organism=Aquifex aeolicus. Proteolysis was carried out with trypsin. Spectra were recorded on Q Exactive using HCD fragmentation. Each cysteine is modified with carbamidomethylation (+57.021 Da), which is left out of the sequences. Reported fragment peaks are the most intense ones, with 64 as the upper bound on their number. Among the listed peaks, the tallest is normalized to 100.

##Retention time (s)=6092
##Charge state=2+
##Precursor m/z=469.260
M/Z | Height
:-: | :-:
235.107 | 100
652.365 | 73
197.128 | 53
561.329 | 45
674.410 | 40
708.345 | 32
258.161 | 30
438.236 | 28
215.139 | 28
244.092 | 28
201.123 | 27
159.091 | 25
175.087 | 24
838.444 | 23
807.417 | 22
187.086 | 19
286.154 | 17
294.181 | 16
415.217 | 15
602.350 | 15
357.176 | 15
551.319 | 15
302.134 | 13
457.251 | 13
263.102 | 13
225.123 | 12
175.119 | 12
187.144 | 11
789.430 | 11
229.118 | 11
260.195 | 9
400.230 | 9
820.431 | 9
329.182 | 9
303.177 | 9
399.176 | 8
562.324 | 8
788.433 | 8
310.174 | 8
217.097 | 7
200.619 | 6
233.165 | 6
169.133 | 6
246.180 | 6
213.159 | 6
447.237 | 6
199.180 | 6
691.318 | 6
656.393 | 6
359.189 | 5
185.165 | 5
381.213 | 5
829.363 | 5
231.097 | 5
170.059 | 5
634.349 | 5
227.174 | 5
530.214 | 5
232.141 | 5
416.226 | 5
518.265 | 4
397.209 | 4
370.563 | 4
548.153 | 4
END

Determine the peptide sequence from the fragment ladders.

Precursor record: m/z 469.260 | charge 2+ | neutral mass 936.505 Da.

The y-ion series, read from the C-terminus, with a start of 19.018 (water plus a proton):
y2 294.181: +275.163 = a gap, perhaps F + K
y3 381.213: +87.032 = S
y4 438.236: +57.023 = G
y5 551.319: +113.083 = L/I
y6 652.365: +101.046 = T
y7 838.444: +186.079 = W
From the last y ion to the intact peptide (MH+): 99.07 = V

Reading, N- to C-terminus: VWTLGS(275.163 Da) (unresolved stretches are given as masses). L is written for L/I.

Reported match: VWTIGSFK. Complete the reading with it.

275.163 = FK (calculated 275.163)
Peptide mass: 936.507 Da (calculated).

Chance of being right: 99%
Peak annotations:
* 159.091 = W immonium
* 258.161 = a2+
* 286.154 = b2+
* 294.181 = y2+
* 359.189 = TIGS internal
* 381.213 = y3+
* 438.236 = y4+
* 551.319 = y5+
* 634.349 = y6-H2O+
* 652.365 = y6+
* 820.431 = y7-H2O+
* 838.444 = y7+